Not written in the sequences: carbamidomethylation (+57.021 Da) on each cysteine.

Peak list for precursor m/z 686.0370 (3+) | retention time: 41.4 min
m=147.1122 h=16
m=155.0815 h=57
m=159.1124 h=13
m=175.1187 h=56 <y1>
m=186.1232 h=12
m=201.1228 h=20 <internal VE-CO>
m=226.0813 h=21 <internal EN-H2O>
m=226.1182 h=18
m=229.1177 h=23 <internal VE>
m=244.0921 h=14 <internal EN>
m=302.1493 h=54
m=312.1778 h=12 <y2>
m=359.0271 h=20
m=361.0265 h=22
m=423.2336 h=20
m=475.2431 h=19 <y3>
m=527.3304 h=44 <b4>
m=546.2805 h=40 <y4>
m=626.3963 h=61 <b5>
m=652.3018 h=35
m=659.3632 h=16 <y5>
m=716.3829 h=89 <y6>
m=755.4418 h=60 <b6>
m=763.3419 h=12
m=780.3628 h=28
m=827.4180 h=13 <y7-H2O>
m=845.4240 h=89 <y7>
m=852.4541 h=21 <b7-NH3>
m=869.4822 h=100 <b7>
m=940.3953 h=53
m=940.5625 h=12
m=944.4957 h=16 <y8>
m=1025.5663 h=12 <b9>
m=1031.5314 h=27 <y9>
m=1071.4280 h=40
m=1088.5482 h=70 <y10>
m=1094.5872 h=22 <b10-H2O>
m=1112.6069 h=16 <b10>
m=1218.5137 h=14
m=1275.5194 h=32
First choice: (carb)-RITIVENVGSVEGLAYHR
Confidence in the match: 0.99
Chemical formula: C89H146N28O28
Theoretical neutral mass: 2055.0861 Da
Backbone bonds with an ion: 14 of 17
Protein match: Prolow-density lipoprotein receptor-related protein 1 (LRP1, Q07954)
Protein positions: 2275-2292
Observed mass: 2055.089 Da
Stretches of unproven order: R1-I4

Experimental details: This one is from Homo sapiens. Digestion protease: trypsin. Which fragmentation method? HCD.